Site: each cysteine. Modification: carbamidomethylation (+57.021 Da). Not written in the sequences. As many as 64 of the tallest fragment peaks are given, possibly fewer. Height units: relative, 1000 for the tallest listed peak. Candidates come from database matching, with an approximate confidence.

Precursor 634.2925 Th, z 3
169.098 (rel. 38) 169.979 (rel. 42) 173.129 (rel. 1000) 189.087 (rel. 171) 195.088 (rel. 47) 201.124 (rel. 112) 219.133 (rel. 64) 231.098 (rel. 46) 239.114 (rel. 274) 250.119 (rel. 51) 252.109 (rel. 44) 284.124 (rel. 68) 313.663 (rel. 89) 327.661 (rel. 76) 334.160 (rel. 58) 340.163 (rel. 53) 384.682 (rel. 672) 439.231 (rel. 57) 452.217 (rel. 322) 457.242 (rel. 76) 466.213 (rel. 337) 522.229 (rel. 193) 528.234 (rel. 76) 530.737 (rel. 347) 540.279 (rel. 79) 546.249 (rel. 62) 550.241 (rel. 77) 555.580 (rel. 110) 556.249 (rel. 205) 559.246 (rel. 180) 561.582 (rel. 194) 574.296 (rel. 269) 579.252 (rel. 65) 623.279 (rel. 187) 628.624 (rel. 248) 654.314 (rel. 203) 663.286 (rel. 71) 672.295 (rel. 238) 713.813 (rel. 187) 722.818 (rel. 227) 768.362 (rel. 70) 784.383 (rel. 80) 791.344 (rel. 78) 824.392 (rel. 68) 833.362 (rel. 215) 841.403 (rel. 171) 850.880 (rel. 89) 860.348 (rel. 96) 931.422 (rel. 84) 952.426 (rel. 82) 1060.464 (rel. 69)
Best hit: TVCRHNYEGPETHTSL, 99%
Modified residues: only the fixed ones
Molecular formula: C79H121N25O28S
Theoretical neutral mass: 1899.8534 Da
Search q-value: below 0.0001
Neutral mass: 1899.856 Da
Labelled peaks: 173.13 (a_2) | 384.68 (b_6++) | 530.74 (b_8++) | 466.21 (b_7++) | 239.11 (int. TH) | 628.62 (precursor-NH3+++) | 672.30 (b_11++) | 722.82 (b_12++) | 833.36 (b_14-NH3++) | 654.31 (b_5) | 713.81 (b_12-H2O++) | 559.25 (b_9++) | 189.09 (int. TS) | 841.40 (y_8) | 201.12 (b_2) | 850.88 (y_14++) | 931.42 (b_7) | 784.38 (y_7) | 540.28 (y_5-H2O) | 791.34 (b_13++) | 550.24 (b_9-H2O++) | 327.66 (b_5++) | 457.24 (y_4) | 663.29 (b_11-H2O++) | 768.36 (b_6) | 1060.46 (b_8) | 284.12 (int. EGP) | 219.13 (y_2) | 439.23 (y_4-H2O) | 340.16 (int. THT) | 231.10 (int. ET) | 252.11 (int. HN)

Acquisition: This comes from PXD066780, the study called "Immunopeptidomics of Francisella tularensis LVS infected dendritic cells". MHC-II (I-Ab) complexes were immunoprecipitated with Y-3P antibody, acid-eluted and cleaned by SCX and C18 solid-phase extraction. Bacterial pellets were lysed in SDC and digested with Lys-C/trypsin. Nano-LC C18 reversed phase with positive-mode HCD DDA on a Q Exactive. Enzyme field: none; sample not digested. Instrument | Q Exactive.